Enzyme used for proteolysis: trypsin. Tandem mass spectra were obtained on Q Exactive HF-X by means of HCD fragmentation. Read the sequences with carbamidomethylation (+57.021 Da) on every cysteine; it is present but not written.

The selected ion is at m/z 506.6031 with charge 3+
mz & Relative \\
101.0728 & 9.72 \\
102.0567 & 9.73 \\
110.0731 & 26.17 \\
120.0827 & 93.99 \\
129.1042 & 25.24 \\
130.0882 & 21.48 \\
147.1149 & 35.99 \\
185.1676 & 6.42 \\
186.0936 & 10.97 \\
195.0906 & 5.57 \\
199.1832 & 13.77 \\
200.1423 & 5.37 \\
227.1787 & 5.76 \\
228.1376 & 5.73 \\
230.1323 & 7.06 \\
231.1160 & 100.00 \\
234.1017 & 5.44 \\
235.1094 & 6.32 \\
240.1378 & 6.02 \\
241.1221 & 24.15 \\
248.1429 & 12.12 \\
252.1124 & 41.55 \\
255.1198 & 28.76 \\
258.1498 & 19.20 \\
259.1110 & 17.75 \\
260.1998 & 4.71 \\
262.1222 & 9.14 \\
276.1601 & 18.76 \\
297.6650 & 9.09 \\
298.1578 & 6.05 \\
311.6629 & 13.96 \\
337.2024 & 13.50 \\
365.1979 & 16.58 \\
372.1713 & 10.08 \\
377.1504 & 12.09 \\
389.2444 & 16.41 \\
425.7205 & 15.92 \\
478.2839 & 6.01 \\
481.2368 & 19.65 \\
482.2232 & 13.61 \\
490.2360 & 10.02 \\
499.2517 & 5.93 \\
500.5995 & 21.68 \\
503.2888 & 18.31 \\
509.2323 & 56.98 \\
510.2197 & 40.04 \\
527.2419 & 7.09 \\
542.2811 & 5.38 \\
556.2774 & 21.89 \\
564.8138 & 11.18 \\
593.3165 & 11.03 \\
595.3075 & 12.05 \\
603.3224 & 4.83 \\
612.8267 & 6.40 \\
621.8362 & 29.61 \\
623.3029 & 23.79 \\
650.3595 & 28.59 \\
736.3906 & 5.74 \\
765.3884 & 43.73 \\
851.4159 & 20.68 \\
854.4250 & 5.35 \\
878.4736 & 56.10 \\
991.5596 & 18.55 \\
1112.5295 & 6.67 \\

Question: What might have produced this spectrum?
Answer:
1. QFGGHILDFNLEK: confident, 99%

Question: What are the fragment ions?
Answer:
| m/z | ion |
|---|---|
| 147.1149 | y(1) |
| 276.1601 | y(2) |
| 389.2444 | y(3) |
| 503.2888 | y(4) |
| 650.3595 | y(5) |
| 765.3884 | y(6) |
| 878.4736 | y(7) |
| 991.5596 | y(8) |
| 564.8138 | y(9) 2+ |
| 621.8362 | y(11) 2+ |
| 527.2419 | b(5) |
| 129.1042 | y(1)-H2O |
| 130.0882 | y(1)-NH3 |
| 258.1498 | y(2)-H2O |
| 612.8267 | y(11)-H2O 2+ |
| 259.1110 | b(2)-NH3 |
| 372.1713 | b(4)-H2O |
| 509.2323 | b(5)-H2O |
| 510.2197 | b(5)-NH3 |
| 255.1198 | b(5)-H2O 2+ |
| 623.3029 | b(6)-NH3 |
| 311.6629 | b(6)-H2O 2+ |
| 736.3906 | b(7)-NH3 |
| 851.4159 | b(8)-NH3 |
| 425.7205 | b(8)-H2O 2+ |
| 499.2517 | b(9)-H2O 2+ |
| 1112.5295 | b(10)-NH3 |
| 556.2774 | b(10)-H2O 2+ |
| 101.0728 | a(1) |
| 248.1429 | a(2) |
| 500.5995 | parent-H2O 3+ |
| 195.0906 | int GH |
| 199.1832 | int IL-CO |
| 200.1423 | int NL-CO |
| 227.1787 | int IL |
| 228.1376 | int NL |
| 252.1124 | int GGH |
| 262.1222 | int FN |
| 365.1979 | int GGHI |
| 377.1504 | int DFN |
| 490.2360 | int LDFN |
| 102.0567 | imm. E |
| 110.0731 | imm. H |
| 120.0827 | imm. F |

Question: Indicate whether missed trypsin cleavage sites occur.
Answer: Zero.